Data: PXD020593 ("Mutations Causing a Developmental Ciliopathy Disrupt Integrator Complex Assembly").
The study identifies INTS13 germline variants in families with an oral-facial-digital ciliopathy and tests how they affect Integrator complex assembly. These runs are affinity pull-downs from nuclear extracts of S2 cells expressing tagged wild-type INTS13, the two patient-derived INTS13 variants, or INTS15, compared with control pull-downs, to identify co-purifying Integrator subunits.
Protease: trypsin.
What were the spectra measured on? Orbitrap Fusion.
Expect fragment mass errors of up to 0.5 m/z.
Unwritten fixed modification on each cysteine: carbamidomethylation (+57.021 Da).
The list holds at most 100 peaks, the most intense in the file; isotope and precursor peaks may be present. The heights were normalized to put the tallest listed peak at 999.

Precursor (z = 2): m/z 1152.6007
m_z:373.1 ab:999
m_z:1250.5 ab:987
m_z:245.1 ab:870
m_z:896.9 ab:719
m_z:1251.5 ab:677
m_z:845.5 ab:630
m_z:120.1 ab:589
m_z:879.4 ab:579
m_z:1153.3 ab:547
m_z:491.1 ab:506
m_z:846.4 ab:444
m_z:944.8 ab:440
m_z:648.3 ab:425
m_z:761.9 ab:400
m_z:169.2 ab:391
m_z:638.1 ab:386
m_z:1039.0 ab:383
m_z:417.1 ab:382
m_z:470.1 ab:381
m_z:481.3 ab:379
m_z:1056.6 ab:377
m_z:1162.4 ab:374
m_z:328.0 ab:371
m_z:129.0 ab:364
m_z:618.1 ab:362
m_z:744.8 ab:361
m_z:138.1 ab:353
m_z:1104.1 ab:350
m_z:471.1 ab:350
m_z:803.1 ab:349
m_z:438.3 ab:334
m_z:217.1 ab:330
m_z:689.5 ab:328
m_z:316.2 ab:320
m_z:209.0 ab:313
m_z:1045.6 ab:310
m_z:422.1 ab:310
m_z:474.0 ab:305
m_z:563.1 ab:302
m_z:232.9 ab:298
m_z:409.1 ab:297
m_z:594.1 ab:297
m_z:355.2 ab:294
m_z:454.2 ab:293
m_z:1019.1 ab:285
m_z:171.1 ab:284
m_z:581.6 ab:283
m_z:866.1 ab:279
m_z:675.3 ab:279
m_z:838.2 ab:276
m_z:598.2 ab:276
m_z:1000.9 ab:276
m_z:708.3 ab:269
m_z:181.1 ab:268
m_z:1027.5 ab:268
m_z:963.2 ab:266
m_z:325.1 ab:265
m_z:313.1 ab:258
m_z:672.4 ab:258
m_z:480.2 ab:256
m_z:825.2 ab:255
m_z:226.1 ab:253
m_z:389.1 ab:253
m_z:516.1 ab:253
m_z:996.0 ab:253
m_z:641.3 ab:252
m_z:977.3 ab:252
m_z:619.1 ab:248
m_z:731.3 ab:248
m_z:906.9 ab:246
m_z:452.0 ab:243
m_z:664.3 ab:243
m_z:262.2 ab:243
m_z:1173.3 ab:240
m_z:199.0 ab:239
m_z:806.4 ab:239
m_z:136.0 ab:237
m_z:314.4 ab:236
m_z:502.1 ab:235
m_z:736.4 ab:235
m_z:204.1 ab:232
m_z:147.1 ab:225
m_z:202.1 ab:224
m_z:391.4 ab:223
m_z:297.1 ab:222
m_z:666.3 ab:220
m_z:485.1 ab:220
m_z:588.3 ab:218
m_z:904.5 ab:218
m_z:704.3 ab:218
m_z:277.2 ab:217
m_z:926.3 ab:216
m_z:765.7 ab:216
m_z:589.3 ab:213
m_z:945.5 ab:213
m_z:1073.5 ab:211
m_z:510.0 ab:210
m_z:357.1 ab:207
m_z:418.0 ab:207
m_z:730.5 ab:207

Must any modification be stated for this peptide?
No, there is none to report.

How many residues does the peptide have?
22 residues in total.

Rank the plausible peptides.
LMATPTPIAGTPAGFFIQVEDK, 99%

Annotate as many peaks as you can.
y1 (147.1) | y2 (262.2) | y5 (618.1) | y6 (731.3) | y11 (1250.5) | y16^2+ (845.5) | b2 (245.1) | b3 (316.2) | b4 (417.1) | b8 (825.2) | y1-H2O (129.0) | a2 (217.1) | a4 (389.1) | imm F (120.1) | y11 iso1 (1251.5)

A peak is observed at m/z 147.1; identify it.
The peak at m/z 147.1 belongs to y1, i.e. the last residue (K), charge 1+.